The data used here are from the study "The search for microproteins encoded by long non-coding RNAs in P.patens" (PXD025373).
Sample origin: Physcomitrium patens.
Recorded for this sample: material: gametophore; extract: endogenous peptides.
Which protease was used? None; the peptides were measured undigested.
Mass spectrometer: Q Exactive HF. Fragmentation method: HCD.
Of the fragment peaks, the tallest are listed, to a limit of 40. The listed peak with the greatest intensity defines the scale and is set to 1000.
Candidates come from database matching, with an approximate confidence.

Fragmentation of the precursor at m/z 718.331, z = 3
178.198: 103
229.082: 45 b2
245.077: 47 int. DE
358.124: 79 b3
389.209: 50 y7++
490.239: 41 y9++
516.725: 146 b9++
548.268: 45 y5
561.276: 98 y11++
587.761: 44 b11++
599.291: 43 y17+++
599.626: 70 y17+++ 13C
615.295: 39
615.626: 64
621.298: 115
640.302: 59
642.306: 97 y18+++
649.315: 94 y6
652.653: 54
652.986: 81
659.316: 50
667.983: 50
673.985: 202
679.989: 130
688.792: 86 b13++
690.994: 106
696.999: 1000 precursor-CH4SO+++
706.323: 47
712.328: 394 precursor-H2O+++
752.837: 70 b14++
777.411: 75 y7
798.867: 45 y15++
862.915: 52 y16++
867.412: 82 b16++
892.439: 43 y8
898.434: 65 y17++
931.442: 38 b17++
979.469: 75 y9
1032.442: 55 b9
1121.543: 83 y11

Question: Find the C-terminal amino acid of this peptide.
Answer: Aspartate [D].

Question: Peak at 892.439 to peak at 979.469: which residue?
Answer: That is a gap of 87.030, so it matches serine (S) (residue mass 87.032).

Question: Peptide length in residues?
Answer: 20 residues in total.

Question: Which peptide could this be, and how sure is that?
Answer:
- [+42.0106]-ADEAKM[+15.9949]RGDAASDKTKQGTD, probability 0.99